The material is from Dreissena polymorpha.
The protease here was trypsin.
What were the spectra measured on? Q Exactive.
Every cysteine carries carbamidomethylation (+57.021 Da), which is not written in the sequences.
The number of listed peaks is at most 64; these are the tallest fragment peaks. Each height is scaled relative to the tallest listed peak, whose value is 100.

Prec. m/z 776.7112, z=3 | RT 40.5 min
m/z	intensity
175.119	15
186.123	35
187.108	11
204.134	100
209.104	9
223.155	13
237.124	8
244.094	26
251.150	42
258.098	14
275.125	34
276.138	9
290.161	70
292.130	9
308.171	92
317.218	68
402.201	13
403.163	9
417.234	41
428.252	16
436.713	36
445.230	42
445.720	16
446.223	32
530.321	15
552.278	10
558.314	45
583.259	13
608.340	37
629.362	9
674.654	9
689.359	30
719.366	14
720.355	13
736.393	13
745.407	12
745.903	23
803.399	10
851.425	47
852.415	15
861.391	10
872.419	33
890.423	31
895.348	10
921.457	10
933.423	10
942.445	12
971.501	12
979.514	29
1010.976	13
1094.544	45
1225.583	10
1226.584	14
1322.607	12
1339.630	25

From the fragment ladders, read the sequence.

Charge 3+ and m/z 776.7112 put the neutral mass of the precursor at 2327.112 Da.

Beginning at water plus a proton (19.018), read the y ions from the C-terminus:
y2 204.134: +185.116 = possibly G + K
y3 317.218: +113.084 = L/I
y5 608.340: +291.122 = possibly Q + Y
y6 736.393: +128.053 = Q
y7 851.425: +115.032 = D
y8 979.514: +128.089 = K
y9 1094.544: +115.030 = D
y10 1225.583: +131.039 = M
y11 1339.630: +114.047 = N
Delta mass, final y ion to intact peptide (MH+): 988.49 = an unresolved gap

Starting from a proton (1.007), the b series reads from the N-terminus:
b 308.171: +307.164 = an unresolved gap
b 445.230: +137.059 = H
b 558.314: +113.084 = L/I
b 689.359: +131.045 = M
b 803.399: +114.040 = N
b 890.423: +87.024 = S

The complement of y 1339.630 lies 99.07 from b 890.423: V

From these steps alone: [307.164]HLMNSVNMDKDQ[291.122]L[185.116]. Mass does not tell L from I, so L stands for either.

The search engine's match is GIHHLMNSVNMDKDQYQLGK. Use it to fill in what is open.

GIH weighs 307.164, for the gap of 307.164.
YQ weighs 291.122, for the gap of 291.122.
GK weighs 185.116, for the gap of 185.116.
Peptide mass: 2327.115 Da (calculated).

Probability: 99%
Ions assigned: y2 = 204.134 | y3 = 317.218 | y5 = 608.340 | y6 = 736.393 | y7 = 851.425 | y8 = 979.514 | y9 = 1094.544 | y10 = 1225.583 | y11 = 1339.630 | y17^2 = 1010.976 | b3 = 308.171 | b4 = 445.230 | b5 = 558.314 | b6 = 689.359 | b7 = 803.399 | b7^2 = 402.201 | b8 = 890.423 | b8^2 = 445.720 | b10^2 = 552.278 | y2-H2O = 186.123 | y2-NH3 = 187.108 | y4-NH3 = 428.252 | y6-NH3 = 719.366 | y11-NH3 = 1322.607 | b3-H2O = 290.161 | b8-H2O = 872.419 | b8-H2O^2 = 436.713 | b9-H2O = 971.501 | b16-H2O^2 = 933.423 | a4 = 417.234 | a5 = 530.321 | int IH-CO = 223.155 | int DQ = 244.094 | int IH = 251.150 | int HH = 275.125 | int QY = 292.130 | y10 iso1 = 1226.584